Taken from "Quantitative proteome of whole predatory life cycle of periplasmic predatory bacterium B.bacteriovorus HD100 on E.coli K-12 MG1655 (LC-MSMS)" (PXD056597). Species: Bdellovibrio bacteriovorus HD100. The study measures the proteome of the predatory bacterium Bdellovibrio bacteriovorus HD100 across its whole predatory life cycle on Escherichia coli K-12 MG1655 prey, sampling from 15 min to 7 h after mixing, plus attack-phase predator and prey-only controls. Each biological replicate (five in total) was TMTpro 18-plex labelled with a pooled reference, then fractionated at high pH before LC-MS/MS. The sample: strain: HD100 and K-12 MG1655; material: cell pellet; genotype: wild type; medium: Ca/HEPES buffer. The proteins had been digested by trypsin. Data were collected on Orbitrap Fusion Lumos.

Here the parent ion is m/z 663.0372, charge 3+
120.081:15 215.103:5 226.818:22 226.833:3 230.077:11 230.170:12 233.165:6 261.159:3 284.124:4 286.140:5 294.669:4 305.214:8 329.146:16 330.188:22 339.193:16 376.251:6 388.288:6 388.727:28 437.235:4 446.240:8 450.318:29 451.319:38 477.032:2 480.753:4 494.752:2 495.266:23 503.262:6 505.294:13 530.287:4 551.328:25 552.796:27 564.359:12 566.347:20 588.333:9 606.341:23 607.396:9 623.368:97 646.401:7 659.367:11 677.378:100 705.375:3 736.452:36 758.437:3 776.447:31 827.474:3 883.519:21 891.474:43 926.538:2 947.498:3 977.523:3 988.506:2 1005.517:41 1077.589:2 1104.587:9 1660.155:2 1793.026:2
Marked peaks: b4 677.38; y3 623.37; b6 891.47; b7 1005.52; y1 451.32; y4 736.45; b5 776.45; b3 606.34; y5 883.52; y2 566.35; int(VDN) 329.15; imm F 120.08; b2 505.29; int(DN) 230.08; b4-H2O 659.37; b8 1104.59; b3-H2O 588.33; cleaved tag 305.21; int(FL-CO) 233.17; b1 376.25; int(VD) 215.10; int(AVD) 286.14; b5-H2O 758.44; int(FL) 261.16; a7 977.52
Likeliest peptide: (+304.21)-AETAVDNVFLGDK(+304.21)
Reliability: 0.99
Modified residues: a TMTpro tag on the N-terminus and a TMTpro tag on K13
Formula: C76[13C]14H145N17[15N]4O28
Error: -1.1 ppm
Matched intensity: 66%
Bond coverage: 12 of 12
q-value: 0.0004
Neutral mass: 1986.090 Da
Residues the ladder does not order: none